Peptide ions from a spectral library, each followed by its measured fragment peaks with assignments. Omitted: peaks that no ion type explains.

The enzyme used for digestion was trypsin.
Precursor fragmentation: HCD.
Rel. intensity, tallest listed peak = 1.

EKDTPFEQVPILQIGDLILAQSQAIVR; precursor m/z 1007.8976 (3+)
211.144 / 0.15 [int. PI]
214.155 / 0.04 [int. LQ-CO]
217.134 / 0.04 [int. PF-CO]
227.176 / 0.08 [int. IL]
228.135 / 0.08 [int. QV]
240.135 / 0.05 [b2-H2O]
242.150 / 0.17 [int. LQ]
245.129 / 0.03 [int. PF]
258.146 / 0.04 [b2]
274.188 / 0.17 [y2]
286.140 / 0.12 [b5++]
324.229 / 0.11 [int. PIL]
357.175 / 0.04 [int. EQV]
374.170 / 0.06 [int. PFE]
387.272 / 0.09 [y3]
399.223 / 0.06 [int. IGDL]
414.200 / 0.09 [int. QIGD]
452.289 / 0.19 [int. PILQ]
458.309 / 0.12 [y4]
474.221 / 0.06 [b4]
502.230 / 0.10 [int. PFEQ]
565.374 / 0.10 [int. PILQI]
601.297 / 0.11 [int. PFEQV]
673.401 / 0.34 [y6]
699.370 / 0.05 [b12++]
754.893 / 0.04 [b13-NH3++]
763.400 / 0.12 [b13++]
801.460 / 0.50 [y7]
819.943 / 0.05 [b14++]
847.381 / 0.04 [b7]
855.469 / 0.04 [y8-NH3]
872.496 / 0.88 [y8]
905.969 / 0.10 [b16++]
962.514 / 0.06 [b17++]
968.555 / 0.06 [y9-NH3]
985.580 / 1.00 [y9]
1056.502 / 0.16 [b9-H2O]
1074.512 / 0.35 [b9]
1098.665 / 0.44 [y10]
1211.755 / 0.10 [y11]
1266.639 / 0.05 [b11-H2O]
1284.651 / 0.15 [b11]
1326.773 / 0.12 [y12]
1379.735 / 0.04 [b12-H2O]
1383.799 / 0.45 [y13]
1397.739 / 0.14 [b12]
1496.883 / 0.15 [y14]
1507.796 / 0.04 [b13-H2O]
1525.793 / 0.10 [b13]
1624.935 / 0.05 [y15]
1810.923 / 0.03 [b16]
Posterior probability: 99%